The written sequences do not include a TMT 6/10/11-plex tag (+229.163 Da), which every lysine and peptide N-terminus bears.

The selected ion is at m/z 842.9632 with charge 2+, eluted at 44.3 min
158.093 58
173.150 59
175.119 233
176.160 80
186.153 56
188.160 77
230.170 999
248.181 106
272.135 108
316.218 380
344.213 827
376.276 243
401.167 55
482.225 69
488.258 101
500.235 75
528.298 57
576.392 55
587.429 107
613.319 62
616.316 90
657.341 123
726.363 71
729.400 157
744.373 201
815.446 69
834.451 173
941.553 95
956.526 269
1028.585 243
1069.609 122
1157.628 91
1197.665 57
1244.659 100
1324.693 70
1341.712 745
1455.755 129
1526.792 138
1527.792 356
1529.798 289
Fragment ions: [(230.170, "intact tag"), (344.213, "b1"), (1341.712, "y12"), (316.218, "a1"), (956.526, "b7"), (1028.585, "y9"), (175.119, "y1"), (744.373, "b5"), (834.451, "precursor-NH3++"), (729.400, "y6"), (657.341, "b4"), (1069.609, "b8"), (272.135, "y2-NH3"), (488.258, "y4"), (1244.659, "y11"), (941.553, "y8"), (1157.628, "y10"), (616.316, "y5"), (500.235, "PSESV internal"), (726.363, "b5-H2O"), (1324.693, "y12-NH3"), (613.319, "PSESVI internal"), (158.093, "y1-NH3"), (1197.665, "b9"), (528.298, "b3"), (401.167, "PSES internal")]
Assignment: NPSESVILQAQNR
Confidence: very high
Modified residues: only the fixed ones; Calculated mass: 1683.9107 Da; Share of listed intensity explained: 75%; Backbone bonds with an ion: 9 of 12; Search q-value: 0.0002; Source protein: Multiple inositol polyphosphate phosphatase 1 (Mipp2, O96420); Location: 76-88; Order not fixed by the main ion series: V6-I7, A10-N12

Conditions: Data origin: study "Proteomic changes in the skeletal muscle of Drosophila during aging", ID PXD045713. The biological source of the sample is Drosophila melanogaster. Conditions of this sample: run type: fraction series; strain: w1118; material: thorax (skeletal muscle), male; mixed conditions: age 1 week and 8 weeks; fraction: 15. enzyme=trypsin. Spectra were acquired by HCD fragmentation; the instrument was Orbitrap Fusion.